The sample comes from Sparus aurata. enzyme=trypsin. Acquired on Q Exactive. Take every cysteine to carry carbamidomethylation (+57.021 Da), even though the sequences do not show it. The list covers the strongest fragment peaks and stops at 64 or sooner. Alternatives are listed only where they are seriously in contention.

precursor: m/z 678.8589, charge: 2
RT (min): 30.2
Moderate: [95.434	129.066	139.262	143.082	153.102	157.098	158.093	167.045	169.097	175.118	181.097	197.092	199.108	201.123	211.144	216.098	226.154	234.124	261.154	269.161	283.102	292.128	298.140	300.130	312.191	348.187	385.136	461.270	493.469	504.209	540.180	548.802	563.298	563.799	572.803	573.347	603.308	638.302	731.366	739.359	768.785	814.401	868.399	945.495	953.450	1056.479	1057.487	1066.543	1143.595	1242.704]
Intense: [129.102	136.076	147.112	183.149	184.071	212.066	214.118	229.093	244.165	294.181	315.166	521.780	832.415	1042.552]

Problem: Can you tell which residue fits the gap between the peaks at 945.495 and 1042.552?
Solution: A residue mass of 97.053, that of proline (P), matches the observed gap of 97.057.

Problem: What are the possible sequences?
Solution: VNTPLTQSGGGTPK - very strong

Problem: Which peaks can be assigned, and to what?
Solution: 129.102 -> y1-18, 147.112 -> y1, 197.092 -> b2-17, 214.118 -> b2, 216.098 -> internal GGT, 226.154 -> y2-18, 244.165 -> y2, 294.181 -> internal TPL-18, 298.140 -> b3-17, 312.191 -> internal TPL, 315.166 -> b3, 521.780 -> y11^2+, 563.298 -> y12-18^2+, 563.799 -> y12-18^2+ isotope, 603.308 -> y7, 731.366 -> y8, 814.401 -> y9-18, 832.415 -> y9, 945.495 -> y10, 1042.552 -> y11, 1143.595 -> y12